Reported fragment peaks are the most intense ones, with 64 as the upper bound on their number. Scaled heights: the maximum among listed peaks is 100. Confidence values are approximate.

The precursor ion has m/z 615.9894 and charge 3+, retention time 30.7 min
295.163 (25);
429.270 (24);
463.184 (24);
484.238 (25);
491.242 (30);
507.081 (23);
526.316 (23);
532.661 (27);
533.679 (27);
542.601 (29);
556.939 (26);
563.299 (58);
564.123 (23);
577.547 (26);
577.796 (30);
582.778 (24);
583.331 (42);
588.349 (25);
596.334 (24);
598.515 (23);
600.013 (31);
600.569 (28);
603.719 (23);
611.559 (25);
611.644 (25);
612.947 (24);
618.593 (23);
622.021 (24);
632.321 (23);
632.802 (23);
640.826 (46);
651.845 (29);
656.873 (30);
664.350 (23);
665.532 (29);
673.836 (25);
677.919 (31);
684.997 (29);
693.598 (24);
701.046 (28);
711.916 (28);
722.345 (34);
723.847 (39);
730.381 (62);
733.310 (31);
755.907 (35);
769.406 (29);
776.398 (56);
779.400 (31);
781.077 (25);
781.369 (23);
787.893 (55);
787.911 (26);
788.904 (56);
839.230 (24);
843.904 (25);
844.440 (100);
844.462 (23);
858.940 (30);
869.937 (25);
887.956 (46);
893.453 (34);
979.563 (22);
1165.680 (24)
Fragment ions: 295.163 is y2 +YL | 526.316 is y9++ | 1165.680 is y10 +N | 583.331 is y10++ | 656.873 is y11++ +F | 730.381 is y12++ +M[Oxidation] | 787.893 is y13++ +D | 844.440 is y14++ +L | 563.299 is y14+++ | 887.956 is y15++ +S | 640.826 is b11++ | 776.398 is b14++ +ASL | 463.184 is internal-SLDM[Oxidation]
Peptide matches:
  ASLDM[Oxidation]FNQKTKASLYL: confident
Modified residues: oxidation on M5
Monoisotopic mass: 1844.9342 Da
Error: +6.6 ppm
Explained intensity: 30%
Source protein: Hydroxymethylglutaryl-CoA synthase, mitochondrial (Hmgcs2, P54869)
Position in protein: 359-374
Species: Mus musculus
Order taken from the database: Q8-K11, A12-L14, Y15-L16

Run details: Organism(s): Mus musculus. Conditions of this sample: material: liver; extract: endogenous peptide extract. No protease was added before measurement. For these measurements the instrument was timsTOF HT.